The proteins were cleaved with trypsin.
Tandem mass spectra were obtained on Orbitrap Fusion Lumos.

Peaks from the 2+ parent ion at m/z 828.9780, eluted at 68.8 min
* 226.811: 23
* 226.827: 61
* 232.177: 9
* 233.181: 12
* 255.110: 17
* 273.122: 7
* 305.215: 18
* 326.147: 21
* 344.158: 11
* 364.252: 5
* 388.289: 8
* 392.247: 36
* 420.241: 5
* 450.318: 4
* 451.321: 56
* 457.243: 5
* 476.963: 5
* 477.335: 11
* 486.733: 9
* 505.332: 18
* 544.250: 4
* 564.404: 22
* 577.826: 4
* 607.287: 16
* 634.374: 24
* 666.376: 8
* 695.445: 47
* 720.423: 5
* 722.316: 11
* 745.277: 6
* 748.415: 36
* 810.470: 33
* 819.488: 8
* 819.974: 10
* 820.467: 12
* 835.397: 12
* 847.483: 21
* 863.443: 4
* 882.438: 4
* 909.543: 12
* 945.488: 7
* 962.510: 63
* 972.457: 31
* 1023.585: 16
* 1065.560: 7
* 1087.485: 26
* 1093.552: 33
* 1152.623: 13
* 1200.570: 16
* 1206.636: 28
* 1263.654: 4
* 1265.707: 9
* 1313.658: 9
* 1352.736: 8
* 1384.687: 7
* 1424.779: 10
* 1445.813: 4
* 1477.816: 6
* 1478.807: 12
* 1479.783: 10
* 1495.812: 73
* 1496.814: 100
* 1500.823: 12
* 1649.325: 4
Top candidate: (tmtpro)-SIENVDMLK(tmtpro)
Estimated probability: 99%
Lower-ranked matches: nothing close
Modifications: a TMTpro tag on the N-terminus and a TMTpro tag on K9 | Elemental formula: C60[13C]14H127N13[15N]4O22S | Cleavages seen: 8 of 8 | Residues whose order the peaks leave open: none
Identified fragments: 305.215 = tag ion; 364.252 = a(1); 392.247 = b(1); 451.321 = y(1); 477.335 = a(2); 505.332 = b(2); 564.404 = y(2); 634.374 = b(3); 695.445 = y(3); 720.423 = a(4); 748.415 = b(4); 810.470 = y(4); 819.488 = a(5); 819.974 = precursor-18^2; 820.467 = precursor-17^2; 847.483 = b(5); 909.543 = y(5); 945.488 = b(6)-17; 962.510 = b(6); 1023.585 = y(6); 1065.560 = a(7); 1093.552 = b(7); 1152.623 = y(7); 1206.636 = b(8); 1265.707 = y(8)